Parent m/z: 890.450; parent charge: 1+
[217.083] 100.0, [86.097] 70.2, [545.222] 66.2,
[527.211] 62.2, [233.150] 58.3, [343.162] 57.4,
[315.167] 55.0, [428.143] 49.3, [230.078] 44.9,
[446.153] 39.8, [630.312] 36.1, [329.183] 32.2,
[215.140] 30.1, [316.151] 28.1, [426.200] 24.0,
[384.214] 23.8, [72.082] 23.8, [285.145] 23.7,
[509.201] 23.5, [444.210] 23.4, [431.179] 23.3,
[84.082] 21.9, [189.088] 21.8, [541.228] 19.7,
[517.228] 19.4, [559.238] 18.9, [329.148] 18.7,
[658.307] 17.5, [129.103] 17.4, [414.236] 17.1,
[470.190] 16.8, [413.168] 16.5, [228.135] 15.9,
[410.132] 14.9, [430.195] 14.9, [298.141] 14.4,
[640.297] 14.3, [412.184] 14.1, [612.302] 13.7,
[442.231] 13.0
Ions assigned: {"Imm-V": 72.082, "Imm-L/I": 86.097, "a2": 189.088, "y2-H2O": 215.140, "b2": 217.083, "int. ND": 230.078, "y2": 233.150, "b3": 316.151, "int. VND": 329.148, "int. NDL": 343.162, "b4-H2O": 412.184, "b4-NH3": 413.168, "b4": 430.195, "int. VNDL": 442.231, "int. NDLT": 444.210, "a5": 517.228, "b5-H2O": 527.211, "b5": 545.222, "a6": 630.312, "b6-H2O": 640.297, "b6": 658.307}
Putative peptide: ESVNDLTL
Confidence: moderate, 80%
Other candidates: SEVDGGITL (very low, 5%)
Observed mass: 889.443 Da

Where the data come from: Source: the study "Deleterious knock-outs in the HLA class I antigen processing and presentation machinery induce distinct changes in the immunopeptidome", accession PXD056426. Sample organism: Homo sapiens. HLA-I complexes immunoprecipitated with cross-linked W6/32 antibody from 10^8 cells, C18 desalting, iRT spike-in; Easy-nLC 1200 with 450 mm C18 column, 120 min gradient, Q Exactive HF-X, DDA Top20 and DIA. The sample: strain: HAP1; material: cultured cells; extract: HLA class I immunopeptides (W6/32 immunoprecipitation). Protease treatment was omitted before the peptides were measured. Peptides were fragmented with HCD.